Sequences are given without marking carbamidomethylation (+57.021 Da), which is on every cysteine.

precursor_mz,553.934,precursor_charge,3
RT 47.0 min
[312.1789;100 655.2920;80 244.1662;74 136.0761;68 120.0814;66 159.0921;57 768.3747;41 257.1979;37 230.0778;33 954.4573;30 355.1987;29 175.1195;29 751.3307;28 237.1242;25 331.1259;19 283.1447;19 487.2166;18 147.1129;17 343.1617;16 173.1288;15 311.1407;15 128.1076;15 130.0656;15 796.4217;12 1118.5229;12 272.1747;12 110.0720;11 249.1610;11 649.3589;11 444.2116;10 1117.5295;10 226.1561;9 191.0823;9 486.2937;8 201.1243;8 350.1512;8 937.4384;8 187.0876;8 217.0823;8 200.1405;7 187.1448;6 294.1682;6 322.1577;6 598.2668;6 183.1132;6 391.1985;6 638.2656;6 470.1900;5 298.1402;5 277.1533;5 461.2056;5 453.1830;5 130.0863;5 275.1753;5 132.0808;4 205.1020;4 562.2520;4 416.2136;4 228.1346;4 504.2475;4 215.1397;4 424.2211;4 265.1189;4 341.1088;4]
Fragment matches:
| m/z | ion |
|---|---|
| 110.0720 | Imm-H |
| 136.0761 | Imm-Y |
| 159.0921 | Imm-W |
| 173.1288 | a2 |
| 175.1195 | y1 |
| 183.1132 | b2-H2O |
| 200.1405 | int. NL-CO |
| 201.1243 | b2 |
| 205.1020 | y3-H2O^2+ |
| 217.0823 | int. TD |
| 228.1346 | int. NL |
| 230.0778 | int. DN |
| 249.1610 | int. LY-CO |
| 277.1533 | int. LY |
| 294.1682 | y2-H2O |
| 298.1402 | b3-H2O |
| 312.1789 | y2 |
| 322.1577 | int. YW-CO |
| 331.1259 | int. TDN |
| 343.1617 | int. DNL |
| 350.1512 | int. YW |
| 391.1985 | int. NLY |
| 444.2116 | int. TDNL |
| 598.2668 | y5 |
| 638.2656 | y6-NH3 |
| 655.2920 | y6 |
| 768.3747 | y7 |
| 937.4384 | y8-NH3 |
| 954.4573 | y8 |
| 1117.5295 | y9 |
| 1118.5229 | y9 M+1 |
Top hit: VTDNLYWIGGNDHR, firm, 99%
Mods: none | Elemental formula: C73H106N22O23 | Share of listed intensity explained: 56% | Backbone bonds with an ion: 8 of 13 | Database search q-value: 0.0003 | Precursor neutral mass: 1658.780 Da
Probably mixed in: TYKENDIFYIEPK, charge 3, m/z 553.95; its peaks: y1 147.1129, y2 244.1662, b2 265.1189, y4 486.2937, y5 649.3589, b6 751.3307, y6 796.4217

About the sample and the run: Experimental condition: material: cell pellet. Digestion was done with trypsin. The instrument in this experiment was Q Exactive.